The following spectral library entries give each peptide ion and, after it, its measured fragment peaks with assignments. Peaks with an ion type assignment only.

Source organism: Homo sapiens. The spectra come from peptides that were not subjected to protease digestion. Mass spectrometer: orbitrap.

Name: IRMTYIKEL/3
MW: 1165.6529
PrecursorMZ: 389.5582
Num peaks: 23
132.102 8 y_1
136.076 100 immonium Y
240.135 18 int(KE-H2O)
242.187 14 int(IK)
243.135 12 y_2-H2O
253.167 43 b_2-NH3
258.146 4 int(KE)
270.193 28 b_2
371.231 12 y_3-H2O
373.239 7 a_3
401.234 11 b_3
474.287 30 a_4
484.272 16 b_4-H2O
502.285 36 b_4
502.327 9 y_4
534.297 5 int(YIKE)
552.259 3 int(RMTY)
637.350 32 a_5
647.333 4 b_5-H2O
665.344 20 b_5
750.436 8 a_6
778.432 6 b_6
1035.573 3 b_8
Confidence in the match: 99%

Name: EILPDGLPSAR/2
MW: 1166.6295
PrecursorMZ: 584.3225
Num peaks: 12
175.119 9 y_1
215.140 53 a_2
225.124 6 b_2-H2O
243.134 24 b_2
270.109 9 int(PDG)
355.199 8 int(GLPS)
413.215 11 y_4-NH3
430.242 33 y_4
600.348 51 y_6
715.376 33 y_7
812.428 100 y_8
925.510 9 y_9
Confidence in the match: 99%